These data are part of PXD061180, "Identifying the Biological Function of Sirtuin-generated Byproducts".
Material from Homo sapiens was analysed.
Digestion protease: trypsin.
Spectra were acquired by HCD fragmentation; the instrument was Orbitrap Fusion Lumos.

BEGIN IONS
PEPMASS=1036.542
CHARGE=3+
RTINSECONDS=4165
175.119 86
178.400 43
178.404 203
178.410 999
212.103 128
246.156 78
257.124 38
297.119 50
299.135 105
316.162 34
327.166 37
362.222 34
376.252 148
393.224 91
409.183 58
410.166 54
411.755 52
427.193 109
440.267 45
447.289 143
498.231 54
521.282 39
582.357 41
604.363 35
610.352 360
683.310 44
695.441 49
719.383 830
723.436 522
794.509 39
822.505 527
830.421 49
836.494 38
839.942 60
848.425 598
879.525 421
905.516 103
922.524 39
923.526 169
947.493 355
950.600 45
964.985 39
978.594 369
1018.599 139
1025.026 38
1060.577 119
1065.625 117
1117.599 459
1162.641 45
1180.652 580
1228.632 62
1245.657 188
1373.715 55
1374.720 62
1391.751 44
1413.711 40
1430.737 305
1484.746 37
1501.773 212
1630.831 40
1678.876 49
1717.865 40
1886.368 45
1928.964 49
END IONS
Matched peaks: y1+ 175.119, y2+ 246.156, y3+ 393.224, y4+ 521.282, y6+ 719.383, y7+ 848.425, y8+ 947.493, y9+ 1060.577, y10+ 1117.599, y11+ 1245.657, y12+ 1373.715, y13+ 1430.737, y14+ 1501.773, b1+ 376.252, b2+ 447.289, b3+ 610.352, b4+ 723.436, b5+ 822.505, b6+ 879.525, b7+ 978.594, b8+ 1065.625, b9+ 1180.652, b11+ 1391.751, y7-H2O+ 830.421, y11-NH3+ 1228.632, y13-NH3+ 1413.711, y14-NH3+ 1484.746, b9-H2O+ 1162.641, b11-NH3+ 1374.720, b15-NH3+ 1717.865, a3+ 582.357, a4+ 695.441, a5+ 794.509, a7+ 950.600, int(PN) 212.103, int(QQ) 257.124, int(PNS) 299.135, int(PTQ) 327.166, int(PNSQ) 427.193, int(PNSQA) 498.231
Best hit: (tmtpro)-AAYLVGVSDPNSQAGQQGLVEPTQFAR
Confidence: 0.99
Modified residues: a TMTpro tag on the N-terminus
Theoretical neutral mass: 3106.6008 Da
Explained intensity: 76%
Cleavages seen: 23 of 26
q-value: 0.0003
Species: Homo sapiens
Specificity: one end was not made by the enzyme
Stretches of unproven order: P10-N11, S12-Q13, P22-T23